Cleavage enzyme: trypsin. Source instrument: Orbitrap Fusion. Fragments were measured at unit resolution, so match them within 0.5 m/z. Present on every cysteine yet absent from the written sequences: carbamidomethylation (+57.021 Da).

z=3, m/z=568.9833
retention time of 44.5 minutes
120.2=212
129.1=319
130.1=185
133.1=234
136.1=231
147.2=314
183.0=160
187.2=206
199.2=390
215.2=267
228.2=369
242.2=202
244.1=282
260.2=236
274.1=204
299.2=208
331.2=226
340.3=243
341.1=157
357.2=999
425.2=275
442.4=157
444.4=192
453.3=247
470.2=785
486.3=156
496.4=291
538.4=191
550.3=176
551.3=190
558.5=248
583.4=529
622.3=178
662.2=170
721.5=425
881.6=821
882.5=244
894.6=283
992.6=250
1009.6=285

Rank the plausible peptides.
LNEILLQCYNLAIK
Posterior probability: 99%

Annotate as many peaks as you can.
129.1 y1-H2O
136.1 immonium Y
147.2 y1
228.2 b2
242.2 y2-H2O
260.2 y2
331.2 y3
357.2 b3
444.4 y4
453.3 b4-NH3
470.2 b4
558.5 y5
583.4 b5
622.3 b10-H2O++
721.5 y6
881.6 y7
882.5 y7 iso1
992.6 y8-NH3
1009.6 y8